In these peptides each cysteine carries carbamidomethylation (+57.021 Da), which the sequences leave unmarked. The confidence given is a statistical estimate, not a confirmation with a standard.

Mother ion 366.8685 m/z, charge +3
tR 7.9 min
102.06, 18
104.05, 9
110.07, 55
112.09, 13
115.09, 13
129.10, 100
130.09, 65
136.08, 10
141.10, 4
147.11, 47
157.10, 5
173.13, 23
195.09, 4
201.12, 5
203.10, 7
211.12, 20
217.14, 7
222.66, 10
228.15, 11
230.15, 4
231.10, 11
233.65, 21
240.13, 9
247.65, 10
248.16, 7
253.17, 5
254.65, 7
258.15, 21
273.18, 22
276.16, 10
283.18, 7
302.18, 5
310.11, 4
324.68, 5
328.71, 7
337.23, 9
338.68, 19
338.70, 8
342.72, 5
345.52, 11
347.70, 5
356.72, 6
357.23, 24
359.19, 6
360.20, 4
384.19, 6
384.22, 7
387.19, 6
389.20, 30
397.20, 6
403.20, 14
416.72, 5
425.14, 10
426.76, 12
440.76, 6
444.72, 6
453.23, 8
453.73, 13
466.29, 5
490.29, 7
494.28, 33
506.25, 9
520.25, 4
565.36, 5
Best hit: SLRHVTEEK
Confidence: 99%
Other contenders: none
Mods: none
Monoisotopic mass: 1097.5829 Da
Mass error: +0.7 ppm
Intensity explained: 53%
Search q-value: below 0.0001
Protein match: Ribonuclease H2 subunit B (Rnaseh2b, Q80ZV0)
Protein's organism: Mus musculus
Order taken from the database: S1-L2
Peak identities: 129.10 = y1-18 | 130.09 = y1-17 | 110.07 = imm(H) | 147.11 = y1 | 494.28 = b4 | 357.23 = b3 | 173.13 = a2 | 258.15 = y2-18 | 102.06 = imm(E) | 112.09 = imm(R-17) | 247.65 = b4^2+ | 276.16 = y2 | 506.25 = y4 | 338.70 = b6-18^2+ | 203.10 = y3^2+ | 387.19 = y3-18 | 201.12 = b2 | 466.29 = a4 | 347.70 = b6^2+

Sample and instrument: The sample analysed here came from Mus musculus. The sample: fraction: SAX fraction pH 11. Protease for the digest: trypsin. Fragmentation by HCD.